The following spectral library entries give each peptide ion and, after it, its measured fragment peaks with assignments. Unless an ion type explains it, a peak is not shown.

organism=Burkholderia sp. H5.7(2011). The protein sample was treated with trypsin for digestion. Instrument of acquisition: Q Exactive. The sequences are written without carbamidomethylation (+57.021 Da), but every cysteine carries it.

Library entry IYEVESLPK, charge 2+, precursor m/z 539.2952
84.045,17 immonium E-H2O
84.081,60 immonium K-NH3
86.097,999 immonium L/I
102.055,15 immonium E
129.102,75 y(1)-H2O
136.076,557 immonium Y
147.112,50 y(1)
201.124,14 SL internal
217.082,16 ES internal
226.155,59 y(2)-H2O
229.118,44 EV internal
244.165,435 y(2)
249.159,606 a(2)
265.118,55 YE-CO internal
277.154,201 b(2)
293.112,56 YE internal
298.141,13 VES-H2O internal
316.151,14 VES internal
357.248,22 y(3)
358.161,17 EVE internal
406.196,43 b(3)
444.277,84 y(4)
445.192,22 EVES internal
573.323,86 y(5)
672.393,190 y(6)
783.425,62 y(7)-H2O
801.433,344 y(7)
964.496,260 y(8)
Confidence: 0.99